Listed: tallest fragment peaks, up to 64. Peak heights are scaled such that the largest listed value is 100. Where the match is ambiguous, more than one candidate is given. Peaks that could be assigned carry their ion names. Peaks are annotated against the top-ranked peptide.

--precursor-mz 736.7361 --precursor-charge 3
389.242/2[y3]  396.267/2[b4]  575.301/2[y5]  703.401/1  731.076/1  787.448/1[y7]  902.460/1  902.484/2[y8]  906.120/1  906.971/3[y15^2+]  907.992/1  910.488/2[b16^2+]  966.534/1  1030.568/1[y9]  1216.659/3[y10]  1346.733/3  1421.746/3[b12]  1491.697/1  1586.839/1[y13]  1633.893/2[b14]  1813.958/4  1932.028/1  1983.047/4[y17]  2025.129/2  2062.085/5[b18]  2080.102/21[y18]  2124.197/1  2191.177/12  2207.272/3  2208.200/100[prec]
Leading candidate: KPGIPELQEWKDLVADLEK
Confidence: 0.99
Formula: C101H162N24O31
Precursor error: +1.2 ppm
Matched intensity: 82%
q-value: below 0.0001
Order taken from the database: G3-I4, P5-E6, L7-E9, L13-V14, A15-D16, L17-E18

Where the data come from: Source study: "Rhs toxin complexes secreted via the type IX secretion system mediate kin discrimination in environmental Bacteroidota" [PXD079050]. Organism: Chryseobacterium nematophagum. Conditions of this sample: material: culture supernatant (secreted proteins); time: overnight culture; extract: TCA precipitation. The digest was prepared with trypsin. The spectra were recorded on timsTOF HT.